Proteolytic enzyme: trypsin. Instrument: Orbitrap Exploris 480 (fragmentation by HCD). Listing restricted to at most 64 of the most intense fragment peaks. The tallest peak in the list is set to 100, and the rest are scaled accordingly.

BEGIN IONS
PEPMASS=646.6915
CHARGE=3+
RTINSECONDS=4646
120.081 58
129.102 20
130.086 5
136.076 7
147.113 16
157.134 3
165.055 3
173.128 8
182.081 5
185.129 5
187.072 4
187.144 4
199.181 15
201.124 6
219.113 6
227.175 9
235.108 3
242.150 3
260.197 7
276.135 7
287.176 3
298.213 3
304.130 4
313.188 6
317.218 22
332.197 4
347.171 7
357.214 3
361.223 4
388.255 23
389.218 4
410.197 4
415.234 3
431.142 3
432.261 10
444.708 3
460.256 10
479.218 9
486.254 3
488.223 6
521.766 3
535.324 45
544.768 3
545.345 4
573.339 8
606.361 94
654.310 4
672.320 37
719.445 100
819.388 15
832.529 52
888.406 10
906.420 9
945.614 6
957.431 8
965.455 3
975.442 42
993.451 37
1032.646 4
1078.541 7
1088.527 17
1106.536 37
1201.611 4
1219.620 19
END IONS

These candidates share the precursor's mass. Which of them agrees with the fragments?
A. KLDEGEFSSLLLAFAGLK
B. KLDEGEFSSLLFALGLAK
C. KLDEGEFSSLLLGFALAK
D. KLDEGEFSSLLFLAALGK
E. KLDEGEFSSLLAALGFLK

A - KLDEGEFSSLLLAFAGLK. Totals of matched b and y ions: 19 for A, 15 for B, 15 for C, 16 for D and 15 for E.

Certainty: confident, 99%
Peak identities:
m/z 120.081: F immonium
m/z 129.102: y1-H2O
m/z 130.086: y1-NH3
m/z 147.113: y1
m/z 157.134: int(LA-CO)
m/z 173.128: int(SL-CO)
m/z 185.129: int(LA)
m/z 187.072: int(EG)
m/z 199.181: int(LL-CO)
m/z 201.124: int(SL)
m/z 219.113: int(AF)
m/z 227.175: int(LL)
m/z 235.108: int(FS)
m/z 242.150: int(AGL)
m/z 260.197: y2
m/z 276.135: int(FAG)
m/z 298.213: int(LLA)
m/z 317.218: y3
m/z 332.197: int(LAF)
m/z 347.171: int(AFAG)
m/z 357.214: b3
m/z 388.255: y4
m/z 389.218: int(FAGL)
m/z 410.197: b7^2
m/z 431.142: int(DEGE)
m/z 444.708: b8-H2O^2
m/z 486.254: b4
m/z 488.223: b9-H2O^2
m/z 535.324: y5
m/z 544.768: b10-H2O^2
m/z 606.361: y6
m/z 654.310: b6-H2O
m/z 672.320: b6
m/z 719.445: y7
m/z 819.388: b7
m/z 832.529: y8
m/z 888.406: b8-H2O
m/z 906.420: b8
m/z 945.614: y9
m/z 965.455: a9
m/z 975.442: b9-H2O
m/z 993.451: b9
m/z 1032.646: y10
m/z 1078.541: a10
m/z 1088.527: b10-H2O
m/z 1106.536: b10
m/z 1201.611: b11-H2O
m/z 1219.620: b11